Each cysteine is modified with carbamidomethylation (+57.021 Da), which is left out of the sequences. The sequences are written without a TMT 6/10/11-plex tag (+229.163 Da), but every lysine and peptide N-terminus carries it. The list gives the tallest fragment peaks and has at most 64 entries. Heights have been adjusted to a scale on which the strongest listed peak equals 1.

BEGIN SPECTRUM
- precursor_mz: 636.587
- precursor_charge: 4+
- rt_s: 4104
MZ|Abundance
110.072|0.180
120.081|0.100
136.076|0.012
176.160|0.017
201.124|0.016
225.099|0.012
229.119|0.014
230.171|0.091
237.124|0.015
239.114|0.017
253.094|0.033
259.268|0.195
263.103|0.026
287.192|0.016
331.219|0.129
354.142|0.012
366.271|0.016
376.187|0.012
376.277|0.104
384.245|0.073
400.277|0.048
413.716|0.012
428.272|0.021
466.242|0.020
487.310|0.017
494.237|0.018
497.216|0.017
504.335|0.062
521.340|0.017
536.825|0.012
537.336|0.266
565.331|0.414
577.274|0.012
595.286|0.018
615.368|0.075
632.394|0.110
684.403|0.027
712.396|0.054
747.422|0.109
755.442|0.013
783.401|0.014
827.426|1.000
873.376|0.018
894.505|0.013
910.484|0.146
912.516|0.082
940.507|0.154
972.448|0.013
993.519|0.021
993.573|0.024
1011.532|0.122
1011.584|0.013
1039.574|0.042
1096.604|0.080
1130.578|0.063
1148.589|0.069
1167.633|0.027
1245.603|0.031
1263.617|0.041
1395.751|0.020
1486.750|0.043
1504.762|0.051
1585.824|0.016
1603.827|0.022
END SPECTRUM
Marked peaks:
Imm-H	110.07
Imm-F	120.08
Imm-Y	136.08
int DL-CO	201.12
int DH-CO	225.10
int DL	229.12
tag ion	230.17
int HT	239.11
int DH	253.09
int FD	263.10
b1	331.22
int DHT	354.14
int FDL	376.19
y1	376.28
a2	400.28
b2	428.27
y2-NH3	487.31
int PHFD	497.22
y2	504.34
a3	537.34
b3	565.33
y3-NH3	615.37
y3	632.39
a4	684.40
b4	712.40
y4	747.42
b5	827.43
y5	910.48
a6	912.52
b6	940.51
y6-H2O	993.52
y6	1011.53
a7	1011.58
b7	1039.57
b8	1096.60
y7-H2O	1130.58
y7	1148.59
b9	1167.63
y8-H2O	1245.60
y8	1263.62
b11	1395.75
y11-H2O	1486.75
y11	1504.76
y12-H2O	1585.82
y12	1603.83
Candidate: TPHFDLVGAIDHTYDQQK
Reliability: 0.99
Also possible: none found
Modified residues: only the fixed ones | Monoisotopic mass: 2542.3222 Da | Backbone bonds with an ion: 17 of 17 | Protein: 4-hydroxy-tetrahydrodipicolinate reductase (dapB, P42976) | Location: 28-45 | Measured neutral mass: 2542.319 Da | Residues the ladder does not order: none

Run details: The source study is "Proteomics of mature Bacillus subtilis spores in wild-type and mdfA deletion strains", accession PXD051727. Species of origin: Bacillus subtilis PY79. Experimental condition: strain: PY79; material: mature spores; extract: high pH reversed-phase peptide fraction; fraction: 4. The digest was prepared with trypsin. These spectra were measured on Orbitrap Fusion.